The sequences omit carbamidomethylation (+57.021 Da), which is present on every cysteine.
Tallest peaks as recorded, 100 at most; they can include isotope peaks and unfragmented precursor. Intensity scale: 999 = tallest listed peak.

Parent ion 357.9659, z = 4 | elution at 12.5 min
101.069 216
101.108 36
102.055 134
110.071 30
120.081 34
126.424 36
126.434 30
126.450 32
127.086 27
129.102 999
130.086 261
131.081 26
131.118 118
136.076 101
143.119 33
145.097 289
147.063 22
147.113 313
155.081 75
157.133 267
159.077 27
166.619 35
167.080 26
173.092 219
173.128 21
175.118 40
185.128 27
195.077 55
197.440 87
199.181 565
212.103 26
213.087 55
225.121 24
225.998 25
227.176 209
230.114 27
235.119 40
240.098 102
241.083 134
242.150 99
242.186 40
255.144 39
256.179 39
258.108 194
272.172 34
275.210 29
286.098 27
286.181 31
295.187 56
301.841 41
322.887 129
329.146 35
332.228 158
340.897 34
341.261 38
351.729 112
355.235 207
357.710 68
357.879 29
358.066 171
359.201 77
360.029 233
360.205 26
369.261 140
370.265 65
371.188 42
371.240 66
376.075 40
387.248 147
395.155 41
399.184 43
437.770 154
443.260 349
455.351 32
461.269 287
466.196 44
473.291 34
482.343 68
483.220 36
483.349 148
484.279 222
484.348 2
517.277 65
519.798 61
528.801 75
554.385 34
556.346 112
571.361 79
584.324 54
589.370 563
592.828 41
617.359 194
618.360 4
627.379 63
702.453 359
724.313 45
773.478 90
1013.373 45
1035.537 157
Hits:
* LLQEATAIKEGKK (confident, 99%)
Chemical formula: C63H113N17O20; Calculated monoisotopic mass: 1427.8348 Da; Precursor error: -0.2 ppm; Explained intensity: 64%; Bond coverage: 11 of 12; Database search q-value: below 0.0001; Source protein: 60S ribosomal protein L8 (SMACR_03419, A0A8S8ZCL8); Species: Sordaria macrospora; Neutral mass: 1427.834 Da; Order taken from the database: none
Fragment ions: 101.11 Imm-K, 102.06 Imm-E, 129.10 y1-H2O, 130.09 y1-NH3, 145.10 internal AT-CO, 147.11 y1, 155.08 internal AT-H2O, 157.13 internal AI-CO, 166.62 y3^2, 173.09 internal AT, 185.13 internal AI, 199.18 a2, 227.18 b2, 230.11 internal QE-CO, 240.10 internal QE-H2O, 242.15 internal LQ, 242.19 internal IK, 258.11 internal QE, 275.21 y2, 286.18 y5-H2O^2, 295.19 y5^2, 329.15 internal QEA, 332.23 y3, 351.73 y6^2, 355.24 b3, 387.25 y7^2, 437.77 y8^2, 443.26 y4-H2O, 461.27 y4, 473.29 y9^2, 484.28 b4, 528.80 y10-H2O^2, 571.36 y5-H2O, 589.37 y5, 592.83 y11-H2O^2, 702.45 y6, 773.48 y7
Another precursor seems to contribute: RVILASASPR, charge 3, m/z 357.22; its peaks: 175.12 y1, 256.18 b2, 272.17 y2, 359.20 y3, 369.26 b3, 482.34 b4, 517.28 y5

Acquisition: The sample under study is from Sordaria macrospora. The enzyme used for digestion was trypsin.